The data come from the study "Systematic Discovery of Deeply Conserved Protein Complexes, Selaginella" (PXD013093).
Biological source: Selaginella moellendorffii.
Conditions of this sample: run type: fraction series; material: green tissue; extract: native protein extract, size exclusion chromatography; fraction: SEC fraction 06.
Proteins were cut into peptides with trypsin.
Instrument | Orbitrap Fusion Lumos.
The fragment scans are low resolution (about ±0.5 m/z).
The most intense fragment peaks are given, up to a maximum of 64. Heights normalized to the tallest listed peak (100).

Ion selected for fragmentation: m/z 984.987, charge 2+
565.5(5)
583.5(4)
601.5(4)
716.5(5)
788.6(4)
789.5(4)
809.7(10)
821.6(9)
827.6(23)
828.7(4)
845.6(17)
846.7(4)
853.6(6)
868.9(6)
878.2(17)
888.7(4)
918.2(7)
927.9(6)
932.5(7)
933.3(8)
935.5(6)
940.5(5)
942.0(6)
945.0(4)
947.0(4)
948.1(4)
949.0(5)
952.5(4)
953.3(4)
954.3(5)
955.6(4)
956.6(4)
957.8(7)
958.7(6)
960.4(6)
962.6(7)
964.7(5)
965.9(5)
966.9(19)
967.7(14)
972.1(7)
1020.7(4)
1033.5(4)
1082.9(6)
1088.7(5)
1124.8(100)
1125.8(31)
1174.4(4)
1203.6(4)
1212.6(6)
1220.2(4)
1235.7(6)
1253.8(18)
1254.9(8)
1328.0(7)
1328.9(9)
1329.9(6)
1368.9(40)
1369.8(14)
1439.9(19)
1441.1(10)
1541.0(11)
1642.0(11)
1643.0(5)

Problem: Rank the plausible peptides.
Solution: TLITTADEPSSSDLDYIK (very strong, 99%)

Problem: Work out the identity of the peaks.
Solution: 583.5 b6-H2O, 601.5 b6, 821.6 y15^2, 827.6 b8-H2O, 845.6 b8, 846.7 b8+i, 853.6 y7, 878.2 y16^2, 1124.8 y10, 1125.8 y10+i, 1253.8 y11, 1254.9 y11+i, 1368.9 y12, 1369.8 y12+i, 1439.9 y13, 1441.1 y13+i, 1541.0 y14, 1642.0 y15, 1643.0 y15+i

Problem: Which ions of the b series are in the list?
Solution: b6 and b8.

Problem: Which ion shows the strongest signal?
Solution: The ion observed at m/z 1124.8 is y10. It represents the last 10 residues (PSSSDLDYIK), charge 1+.

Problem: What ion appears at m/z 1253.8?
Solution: m/z 1253.8 is assigned as y11, that is, the last 11 residues (EPSSSDLDYIK), charge 1+.

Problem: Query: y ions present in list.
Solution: y7, y10, y11, y12, y13, y14, y15 and y16.